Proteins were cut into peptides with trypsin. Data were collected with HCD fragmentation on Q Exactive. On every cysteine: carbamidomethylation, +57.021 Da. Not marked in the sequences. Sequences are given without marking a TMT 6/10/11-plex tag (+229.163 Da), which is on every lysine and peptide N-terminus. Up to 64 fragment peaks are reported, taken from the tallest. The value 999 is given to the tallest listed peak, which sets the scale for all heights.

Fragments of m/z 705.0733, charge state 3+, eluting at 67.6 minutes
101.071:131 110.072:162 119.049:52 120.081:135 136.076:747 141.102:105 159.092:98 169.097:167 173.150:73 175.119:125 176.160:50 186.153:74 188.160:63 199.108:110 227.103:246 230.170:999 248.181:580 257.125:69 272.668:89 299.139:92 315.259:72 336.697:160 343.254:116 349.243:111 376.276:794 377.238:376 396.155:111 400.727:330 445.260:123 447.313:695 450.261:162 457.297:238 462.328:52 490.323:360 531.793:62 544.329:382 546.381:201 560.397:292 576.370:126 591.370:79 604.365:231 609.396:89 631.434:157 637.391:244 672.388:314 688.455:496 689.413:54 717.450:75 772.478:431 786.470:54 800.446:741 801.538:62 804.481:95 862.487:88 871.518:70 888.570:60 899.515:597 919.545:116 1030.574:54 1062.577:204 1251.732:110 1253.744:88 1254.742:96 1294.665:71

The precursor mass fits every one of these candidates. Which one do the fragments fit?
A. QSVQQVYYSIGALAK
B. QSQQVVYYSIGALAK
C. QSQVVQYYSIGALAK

Result: A, QSVQQVYYSIGALAK.

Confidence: firm, 99%
Fragment annotation:
imm. Q: 101.071
imm. Y: 136.076
intact tag: 230.170
int(QQ): 257.125
y1: 376.276
b2: 445.260
y2: 447.313
b3: 544.329
y3: 560.397
y4: 631.434
b4: 672.388
y5: 688.455
b5: 800.446
y6: 801.538
a6: 871.518
y7: 888.570
b6: 899.515
b7: 1062.577
b9-H2O: 1294.665